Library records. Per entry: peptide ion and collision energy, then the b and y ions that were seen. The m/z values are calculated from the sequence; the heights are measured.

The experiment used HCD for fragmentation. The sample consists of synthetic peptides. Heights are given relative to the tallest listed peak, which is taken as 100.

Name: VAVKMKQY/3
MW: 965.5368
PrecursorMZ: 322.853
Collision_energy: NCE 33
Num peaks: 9
104.051 9 imm M
171.113 47 b2
182.081 83 y1
310.140 57 y2
349.189 22 y5^2
398.723 15 y6^2
438.235 64 y3
569.275 52 y4
697.370 100 y5

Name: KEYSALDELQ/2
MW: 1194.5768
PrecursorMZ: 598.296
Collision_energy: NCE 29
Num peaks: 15
147.076 100 y1
258.145 2 b2
260.160 24 y2
389.203 1 y3
404.198 2 b7^2
421.208 5 b3
468.719 3 b8^2
504.230 2 y4
508.240 3 b4
579.277 8 b5
617.314 1 y5
692.361 15 b6
807.388 13 b7
936.431 36 b8
1049.515 30 b9

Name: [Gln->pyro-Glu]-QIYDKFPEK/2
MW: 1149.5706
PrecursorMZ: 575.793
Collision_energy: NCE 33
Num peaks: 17
147.113 75 y1
225.123 8 b2
276.155 19 y2
324.689 8 y5^2
373.208 100 y3
382.203 11 y6^2
388.187 7 b3
463.735 48 y7^2
503.214 5 b4
520.277 46 y4
631.309 5 b5
648.372 26 y5
763.398 39 y6
778.377 40 b6
875.430 5 b7
926.462 17 y7
1004.472 9 b8

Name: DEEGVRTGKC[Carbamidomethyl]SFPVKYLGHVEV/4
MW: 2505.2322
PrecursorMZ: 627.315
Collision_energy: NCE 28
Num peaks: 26
118.086 14 y1
245.077 82 b2
247.129 11 y2
346.197 7 y3
374.119 7 b3
408.716 7 y7^2
472.764 11 y8^2
483.256 7 y4
540.278 14 y5
570.824 11 y10^2
653.362 11 y6
659.684 4 y17^3
683.806 18 b12^2
692.707 4 y18^3
711.714 61 y19^3
721.021 46 b19^3
754.044 18 b20^3
754.728 100 y20^3
767.890 18 y13^2
781.867 21 b14^2
797.058 11 b21^3
797.742 7 y21^3
816.425 21 y7
845.914 7 b15^2
944.520 11 y8
1140.641 4 y10

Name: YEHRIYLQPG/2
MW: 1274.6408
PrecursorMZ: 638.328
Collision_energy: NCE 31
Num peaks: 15
173.092 100 y2
293.113 4 b2
301.151 1 y3
350.182 2 b5^2
430.172 3 b3
431.714 16 b6^2
488.256 18 b7^2
552.285 34 b8^2
586.273 6 b4
699.357 5 b5
846.483 2 y7
862.421 11 b6
975.505 30 b7
983.542 4 y8
1103.563 57 b8

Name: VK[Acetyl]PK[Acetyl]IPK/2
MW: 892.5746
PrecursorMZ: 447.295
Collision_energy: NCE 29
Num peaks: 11
147.113 3 y1
244.166 11 y2
269.173 2 b4^2
270.181 32 b2
312.708 7 y5^2
357.250 7 y3
397.760 10 y6^2
527.355 2 y4
537.340 2 b4
624.408 100 y5
794.513 3 y6

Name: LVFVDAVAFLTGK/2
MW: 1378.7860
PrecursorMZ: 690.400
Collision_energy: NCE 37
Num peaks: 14
147.113 8 y1
204.134 21 y2
213.160 100 b2
305.182 54 y3
360.228 25 b3
418.266 33 y4
565.334 35 y5
636.372 43 y6
645.361 2 b6
735.440 17 y7
806.477 16 y8
921.504 42 y9
1020.572 15 y10
1167.641 14 y11

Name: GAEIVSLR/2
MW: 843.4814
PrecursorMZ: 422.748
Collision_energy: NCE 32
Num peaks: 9
129.066 45 b2
175.119 34 y1
237.655 4 y4^2
258.108 31 b3
288.203 9 y2
375.235 56 y3
474.303 100 y4
587.388 62 y5
716.430 33 y6

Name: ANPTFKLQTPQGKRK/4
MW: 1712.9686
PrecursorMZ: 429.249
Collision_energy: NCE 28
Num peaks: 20
147.113 10 y1
186.087 22 b2
357.224 13 y6^2
395.247 3 y10^3
407.748 5 y7^2
444.270 8 y11^3
471.778 3 y8^2
477.953 17 y12^3
488.330 4 y4
510.303 100 y13^3
523.295 2 b14^3
528.320 15 y9^2
548.318 2 y14^3
592.367 8 y10^2
616.389 2 y5
665.901 16 y11^2
713.442 10 y6
716.425 13 y12^2
814.489 2 y7
1055.632 1 y9